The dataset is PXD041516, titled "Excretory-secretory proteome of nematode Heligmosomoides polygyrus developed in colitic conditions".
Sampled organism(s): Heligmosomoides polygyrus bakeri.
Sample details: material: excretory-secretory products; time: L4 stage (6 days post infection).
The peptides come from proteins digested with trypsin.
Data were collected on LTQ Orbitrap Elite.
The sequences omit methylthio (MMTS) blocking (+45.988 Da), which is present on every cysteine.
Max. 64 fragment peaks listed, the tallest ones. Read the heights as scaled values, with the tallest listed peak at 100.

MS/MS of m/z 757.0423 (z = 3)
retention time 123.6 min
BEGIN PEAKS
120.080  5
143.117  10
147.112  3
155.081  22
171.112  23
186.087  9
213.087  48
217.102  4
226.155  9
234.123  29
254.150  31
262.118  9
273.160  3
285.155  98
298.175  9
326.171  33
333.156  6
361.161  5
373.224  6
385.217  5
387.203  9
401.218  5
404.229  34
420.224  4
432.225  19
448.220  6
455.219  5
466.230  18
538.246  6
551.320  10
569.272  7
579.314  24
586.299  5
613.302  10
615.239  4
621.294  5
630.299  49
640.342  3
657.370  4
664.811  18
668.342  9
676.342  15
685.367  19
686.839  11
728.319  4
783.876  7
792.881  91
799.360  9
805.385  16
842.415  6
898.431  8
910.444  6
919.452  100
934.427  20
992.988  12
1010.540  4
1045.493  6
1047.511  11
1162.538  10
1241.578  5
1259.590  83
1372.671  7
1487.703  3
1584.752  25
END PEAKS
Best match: VANFPGVPDIPDIEEGSFTHK (confidence 99%)
Mods: none
Calculated mass: 2268.1063 Da
Precursor mass error: -0.5 ppm
Share of listed intensity explained: 88%
Bonds covered: 15 of 20
Protein: Secreted protein (HPBE_LOCUS15233, A0A3P7ZP34)
Location: 140-160
Organism: Heligmosomoides polygyrus
Neutral mass: 2268.105 Da
Matched peaks: 147.112 -> y1, 385.217 -> y3, 676.342 -> y6, 805.385 -> y7, 934.427 -> y8, 1047.511 -> y9, 1162.538 -> y10, 1259.590 -> y11, 630.299 -> y11²⁺, 1372.671 -> y12, 686.839 -> y12²⁺, 1487.703 -> y13, 1584.752 -> y14, 792.881 -> y14²⁺, 842.415 -> y15²⁺, 919.452 -> y17²⁺, 992.988 -> y18²⁺, 171.112 -> b2, 285.155 -> b3, 432.225 -> b4, 586.299 -> b6, 685.367 -> b7, 1010.540 -> b10, 1241.578 -> y11-H2O, 621.294 -> y11-H2O²⁺, 783.876 -> y14-H2O²⁺, 910.444 -> y17-H2O²⁺, 569.272 -> b6-NH3, 668.342 -> b7-NH3, 143.117 -> a2, 404.229 -> a4, 657.370 -> a7, 155.081 -> int(PG), 186.087 -> int(AN), 213.087 -> int(PD), 234.123 -> int(NF-CO), 254.150 -> int(PGV), 262.118 -> int(NF), 326.171 -> int(PDI), 333.156 -> int(ANF), 401.218 -> int(FPGV), 466.230 -> int(PGVPD), 579.314 -> int(PGVPDI), 120.080 -> Imm-F